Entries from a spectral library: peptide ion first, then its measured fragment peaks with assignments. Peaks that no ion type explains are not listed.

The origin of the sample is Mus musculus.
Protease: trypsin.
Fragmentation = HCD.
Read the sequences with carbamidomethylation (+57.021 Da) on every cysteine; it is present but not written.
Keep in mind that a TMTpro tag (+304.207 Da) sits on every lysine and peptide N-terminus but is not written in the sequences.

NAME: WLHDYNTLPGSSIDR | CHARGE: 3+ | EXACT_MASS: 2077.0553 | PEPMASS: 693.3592
mass/charge	relative abundance	Annotation
136.076	4	imm(Y)
175.119	18	y(1)
253.094	5	internal HD
366.189	6	y(7)++
371.223	8	b(3)++
428.736	39	b(4)++
491.295	12	b(1)
510.268	11	b(5)++
567.289	24	b(6)++
604.379	22	b(2)
608.808	48	b(7)-H2O++
617.813	14	b(7)++
634.313	7	y(6)
665.350	4	b(8)-H2O++
687.686	5	precursor-NH3+++
714.342	4	y(7)-NH3
731.368	100	y(7)
741.438	6	b(3)
844.453	13	y(8)
856.465	7	b(4)
945.501	12	y(9)
1059.544	12	y(10)
1222.609	9	y(11)
1337.636	8	y(12)
END
ID confidence: confident

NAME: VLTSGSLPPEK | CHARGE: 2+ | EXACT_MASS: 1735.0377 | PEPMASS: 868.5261
mass/charge	relative abundance	Annotation
305.215	11	intact tag
376.288	10	a(1)
404.283	31	b(1)
451.321	15	y(1)
517.367	15	b(2)
618.414	8	b(3)
677.415	12	y(3)
705.447	5	b(4)
762.469	5	b(5)
774.468	100	y(4)
821.506	4	a(6)
831.491	6	b(6)-H2O
849.500	23	b(6)
887.552	4	y(5)
934.588	6	a(7)
935.592	6	a(7) isotope
944.575	13	b(7)-H2O
962.585	27	b(7)
1031.603	4	y(7)
1032.610	4	y(7) isotope
1118.640	3	y(8)
1332.774	3	y(10)
END
ID confidence: confident